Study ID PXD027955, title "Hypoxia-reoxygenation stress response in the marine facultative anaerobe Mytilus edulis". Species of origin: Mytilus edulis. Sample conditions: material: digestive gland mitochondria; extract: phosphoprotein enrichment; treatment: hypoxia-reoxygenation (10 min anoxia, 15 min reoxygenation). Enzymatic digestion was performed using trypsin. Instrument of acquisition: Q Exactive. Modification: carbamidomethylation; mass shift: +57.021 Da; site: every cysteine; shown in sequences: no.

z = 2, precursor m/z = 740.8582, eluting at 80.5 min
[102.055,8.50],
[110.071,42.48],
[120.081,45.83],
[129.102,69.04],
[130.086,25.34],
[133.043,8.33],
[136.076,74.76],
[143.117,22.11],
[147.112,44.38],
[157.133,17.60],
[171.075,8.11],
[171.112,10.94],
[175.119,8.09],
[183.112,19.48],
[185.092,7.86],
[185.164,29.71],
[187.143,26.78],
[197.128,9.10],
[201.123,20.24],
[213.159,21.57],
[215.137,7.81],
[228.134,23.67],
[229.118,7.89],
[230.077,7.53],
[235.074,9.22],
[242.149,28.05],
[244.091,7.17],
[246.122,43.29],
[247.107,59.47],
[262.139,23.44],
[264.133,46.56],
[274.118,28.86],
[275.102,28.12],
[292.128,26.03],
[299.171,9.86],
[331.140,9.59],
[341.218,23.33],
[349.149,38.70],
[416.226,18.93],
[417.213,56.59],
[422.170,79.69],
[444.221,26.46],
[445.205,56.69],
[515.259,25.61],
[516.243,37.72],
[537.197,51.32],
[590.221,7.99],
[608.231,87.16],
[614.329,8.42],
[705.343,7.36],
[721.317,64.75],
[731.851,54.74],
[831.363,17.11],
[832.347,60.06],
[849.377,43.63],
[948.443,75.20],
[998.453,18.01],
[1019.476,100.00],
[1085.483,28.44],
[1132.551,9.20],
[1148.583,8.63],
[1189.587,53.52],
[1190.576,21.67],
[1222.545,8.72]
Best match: QYGLAVQIADCDK
Conf.: confident, 99%
Modifications: only the fixed ones
Elemental formula: C63H101N17O22S
Theoretical neutral mass: 1479.7028 Da
Intensity explained: 71%
Bond coverage: 11 of 12
Protein: Uncharacterized protein (MEDL_47722, A0A8S3TN38)
Precursor neutral mass: 1479.702 Da
Residues the ladder does not order: Q1-Y2
Labelled peaks:
y1-H2O: 129.102
y1-NH3: 130.086
imm(C(cam)): 133.043
imm(Y): 136.076
internal GL-CO: 143.117
y1: 147.112
internal GL: 171.112
internal VQ: 228.134
internal QI: 242.149
y2: 262.139
a2: 264.133
b2-H2O: 274.118
b2-NH3: 275.102
b2: 292.128
internal AVQ: 299.171
b3-H2O: 331.140
internal VQI: 341.218
b3: 349.149
y3: 422.170
b4-H2O: 444.221
b4-NH3: 445.205
b5-H2O: 515.259
b5-NH3: 516.243
y4: 537.197
y5-H2O: 590.221
y5: 608.231
b6-H2O: 614.329
y6: 721.317
p-H2O^2+: 731.851
y7-H2O: 831.363
y7-NH3: 832.347
y7: 849.377
y8: 948.443
y9: 1019.476
y10: 1132.551
y11: 1189.587